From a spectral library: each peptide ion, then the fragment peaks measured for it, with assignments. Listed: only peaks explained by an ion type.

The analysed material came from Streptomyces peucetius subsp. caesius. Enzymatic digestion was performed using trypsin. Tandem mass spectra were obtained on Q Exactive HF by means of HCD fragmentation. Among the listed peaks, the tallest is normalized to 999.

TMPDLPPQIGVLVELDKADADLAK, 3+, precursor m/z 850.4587
(185.092) 206 internal PD-CO
(201.124) 47 y2-NH3
(205.101) 349 a2
(213.087) 999 internal PD
(218.150) 92 y2
(226.119) 147 internal PQ
(229.119) 49 internal DL
(233.095) 95 b2
(270.182) 40 internal IGV
(323.172) 154 internal PPQ
(326.172) 387 internal PDL
(331.234) 162 y3
(339.204) 60 internal PQI
(423.225) 68 internal PDLP
(436.257) 167 internal LPPQ
(446.261) 46 y4
(493.278) 38 internal PPQIG
(495.296) 54 internal PQIGV
(517.301) 154 y5
(540.248) 40 b5-H2O
(592.346) 118 internal PPQIGV
(608.374) 44 internal PQIGVL
(632.331) 92 y6
(703.361) 116 y7
(778.932) 42 y15^2+
(831.455) 190 y8
(835.469) 36 y16^2+
(946.485) 78 y9
(948.029) 180 y18^2+
(996.556) 764 y19^2+
(1053.091) 38 y20^2+
(1059.570) 65 y10
(1188.608) 117 y11
(1287.685) 95 y12
(1400.767) 125 y13
(1556.847) 128 y15
(1669.924) 46 y16
(1895.070) 52 y18
Conf.: near certain

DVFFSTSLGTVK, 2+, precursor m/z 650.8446
(120.081) 999 immonium F
(129.103) 69 y1-H2O
(147.113) 78 y1
(187.108) 544 a2
(215.103) 279 b2
(246.182) 32 y2
(267.149) 213 internal FF-CO
(295.145) 51 internal FF
(347.228) 44 y3
(362.171) 67 b3
(386.241) 37 y4-H2O
(404.251) 84 y4
(517.337) 36 y5
(604.362) 58 y6
(705.416) 86 y7
(774.441) 34 y8-H2O
(792.448) 306 y8
(939.513) 207 y9
(1086.584) 80 y10
Conf.: near certain

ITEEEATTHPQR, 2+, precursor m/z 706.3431
(110.072) 230 immonium H
(175.120) 433 y1
(187.144) 361 a2
(197.129) 394 b2-H2O
(201.086) 80 internal EA
(203.102) 103 internal TT
(213.087) 96 internal TE-H2O
(215.139) 197 b2
(231.098) 223 internal TE
(241.081) 116 internal EE-H2O
(259.091) 199 internal EE
(303.177) 84 y2
(326.170) 174 b3-H2O
(330.130) 90 internal EEA
(342.129) 92 internal TEE-H2O
(360.140) 108 internal TEE
(400.231) 999 y3
(470.235) 94 y8^2+
(537.293) 396 y4
(590.266) 176 y10-H2O^2+
(599.279) 165 y10^2+
(638.331) 311 y5
(649.801) 205 y11^2+
(739.384) 591 y6
(810.427) 740 y7
(939.459) 506 y8
(1068.510) 403 y9
(1197.542) 366 y10
(1298.606) 116 y11
Conf.: near certain

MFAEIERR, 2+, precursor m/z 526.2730
(84.045) 130 immonium E-H2O
(86.097) 575 immonium L/I
(102.055) 124 immonium E
(104.053) 698 immonium M
(112.087) 197 immonium R-NH3
(120.081) 293 immonium F
(173.093) 89 internal AE-CO
(175.119) 820 y1
(191.118) 102 internal FA-CO
(201.086) 85 internal AE
(219.114) 72 internal FA
(251.122) 999 a2
(279.116) 286 b2
(287.176) 145 y4^2+
(313.210) 96 y2-H2O
(314.192) 70 y2-NH3
(331.220) 288 y2
(350.153) 145 b3
(387.217) 172 y6^2+
(443.230) 85 y3-NH3
(460.749) 265 y7^2+
(517.264) 74 prec-H2O^2+
(556.323) 118 y4-NH3
(573.342) 102 y4
(685.362) 111 y5-NH3
(702.384) 67 y5
(756.397) 272 y6-NH3
(773.418) 150 y6
(877.425) 104 b7
(903.476) 89 y7-NH3
Conf.: near certain